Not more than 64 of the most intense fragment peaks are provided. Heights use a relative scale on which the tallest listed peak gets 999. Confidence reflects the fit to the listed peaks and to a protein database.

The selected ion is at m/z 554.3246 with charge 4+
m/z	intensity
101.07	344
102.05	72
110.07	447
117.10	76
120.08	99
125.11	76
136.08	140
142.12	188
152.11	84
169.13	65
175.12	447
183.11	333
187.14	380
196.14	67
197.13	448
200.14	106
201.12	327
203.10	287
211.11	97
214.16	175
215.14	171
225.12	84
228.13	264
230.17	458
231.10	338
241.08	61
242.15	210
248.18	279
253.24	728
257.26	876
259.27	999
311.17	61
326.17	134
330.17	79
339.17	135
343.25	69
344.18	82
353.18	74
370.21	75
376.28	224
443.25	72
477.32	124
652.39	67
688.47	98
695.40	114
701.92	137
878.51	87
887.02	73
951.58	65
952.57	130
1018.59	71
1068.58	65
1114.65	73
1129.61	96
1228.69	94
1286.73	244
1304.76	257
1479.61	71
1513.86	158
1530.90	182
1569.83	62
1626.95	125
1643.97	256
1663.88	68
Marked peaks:
* 101.07 = Imm-Q
* 102.05 = Imm-E
* 175.12 = y1
* 187.14 = a2
* 197.13 = b2-H2O
* 215.14 = b2
* 230.17 = tag ion
* 326.17 = b3-H2O
* 330.17 = TEV internal
* 344.18 = b3
* 370.21 = QLQ internal
* 443.25 = b4
* 652.39 = y9 2+
* 688.47 = y3
* 701.92 = y10 2+
* 1018.59 = y6
* 1114.65 = y7-NH3
* 1286.73 = y9-NH3
* 1513.86 = y11-NH3
* 1530.90 = y11
* 1626.95 = y12-NH3
* 1643.97 = y12
Putative peptide: LTEVQLQVTALTNDK[TMT6plex]RR 99%
PTMs: a TMT 6/10/11-plex tag on K15; Molecular formula: C92[13C]4H169N28[15N]O30; Theoretical neutral mass: 2213.2695 Da; Precursor mass error: -0.1 ppm; Precursor neutral mass: 2213.269 Da; Order not fixed by the main ion series: L1-T2, T9-L11, T12-D14, K15-R16

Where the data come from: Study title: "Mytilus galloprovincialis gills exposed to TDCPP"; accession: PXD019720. Species sampled: Mytilus galloprovincialis. Sample conditions: run type: fraction series; material: gills; mixed conditions: control, solvent control (acetone) and TDCPP 10 µg/L at 7 and 28 days; extract: high pH reversed-phase peptide fraction; fraction: fraction 8. The proteins had been digested by trypsin. Acquisition instrument: LTQ Orbitrap Elite.